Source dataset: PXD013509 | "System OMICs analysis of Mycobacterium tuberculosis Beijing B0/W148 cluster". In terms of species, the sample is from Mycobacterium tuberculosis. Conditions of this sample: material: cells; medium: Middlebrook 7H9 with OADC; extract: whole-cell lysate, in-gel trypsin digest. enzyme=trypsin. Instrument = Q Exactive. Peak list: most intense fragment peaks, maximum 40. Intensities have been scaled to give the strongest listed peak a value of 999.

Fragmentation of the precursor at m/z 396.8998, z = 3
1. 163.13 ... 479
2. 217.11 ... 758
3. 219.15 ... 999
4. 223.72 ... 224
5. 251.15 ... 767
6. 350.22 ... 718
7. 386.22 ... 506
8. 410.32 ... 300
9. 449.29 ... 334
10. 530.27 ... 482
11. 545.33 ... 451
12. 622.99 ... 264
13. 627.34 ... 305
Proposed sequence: LHVVLPGSPNR 0.99
PTMs: none; Elemental formula: C53H89N17O14; Theoretical neutral mass: 1187.6775 Da; Mass error: +0.1 ppm; Explained intensity: 43%; Cleavages seen: 5 of 10; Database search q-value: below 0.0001; Precursor neutral mass: 1187.678 Da
Matched peaks: y3 386.22, y5 530.27, b2 251.15, b3 350.22, b4 449.29